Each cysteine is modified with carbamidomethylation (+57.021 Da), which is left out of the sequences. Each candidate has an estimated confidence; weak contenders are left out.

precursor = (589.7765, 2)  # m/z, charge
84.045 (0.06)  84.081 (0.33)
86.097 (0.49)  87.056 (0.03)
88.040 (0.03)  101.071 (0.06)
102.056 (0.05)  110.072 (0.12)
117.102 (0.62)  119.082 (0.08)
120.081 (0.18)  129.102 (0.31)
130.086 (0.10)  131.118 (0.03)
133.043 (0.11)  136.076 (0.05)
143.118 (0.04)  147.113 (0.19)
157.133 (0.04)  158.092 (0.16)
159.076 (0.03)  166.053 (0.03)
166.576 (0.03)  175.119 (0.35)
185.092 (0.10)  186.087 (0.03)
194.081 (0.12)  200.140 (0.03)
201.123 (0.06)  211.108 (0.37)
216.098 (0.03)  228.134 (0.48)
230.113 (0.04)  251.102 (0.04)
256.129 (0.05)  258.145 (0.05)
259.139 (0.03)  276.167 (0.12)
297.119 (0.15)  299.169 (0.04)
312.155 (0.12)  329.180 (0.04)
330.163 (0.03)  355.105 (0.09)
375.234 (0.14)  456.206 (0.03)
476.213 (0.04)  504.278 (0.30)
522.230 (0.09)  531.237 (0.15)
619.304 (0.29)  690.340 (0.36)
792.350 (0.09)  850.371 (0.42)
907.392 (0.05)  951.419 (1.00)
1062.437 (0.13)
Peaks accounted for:
  175.119 y1 +R
  276.167 y2 +T
  375.234 y3 +V
  504.278 y4 +E
  619.304 y5 +D
  690.340 y6 +A
  850.371 y7 +C
  951.419 y8 +T
  476.213 y8^2+
  228.134 b2 +VQ
  329.180 b3 +T
  158.092 y1-NH3
  259.139 y2-NH3
  531.237 y9-H2O^2+
  211.108 b2-NH3
  312.155 b3-NH3
  200.140 a2
  201.123 internal-VT
  230.113 internal-QT
  84.045 imm E-H2O
  88.040 imm D
  101.071 imm Q
  102.056 imm E
  133.043 imm C(cam)
Putative IDs:
- VQTCADEVTR (0.99)
Modified residues: only the fixed ones; Formula: C46H79N15O19S; Theoretical neutral mass: 1177.5397 Da; Precursor error: -1.1 ppm; Matched intensity: 56%; Protein: NADH dehydrogenase [ubiquinone] iron-sulfur protein 3 (nad9, I1LNM2); Position in protein: 88-97; Observed mass: 1177.538 Da; Residues whose order the peaks leave open: V1-Q2

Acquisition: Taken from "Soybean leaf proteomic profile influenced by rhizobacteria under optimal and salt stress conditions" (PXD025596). Organism: Glycine max. Sample conditions: material: leaf; setting: growth chamber, vermiculite; time: 28 days after planting. Proteolysis was carried out with trypsin. Spectrometer: Q Exactive HF.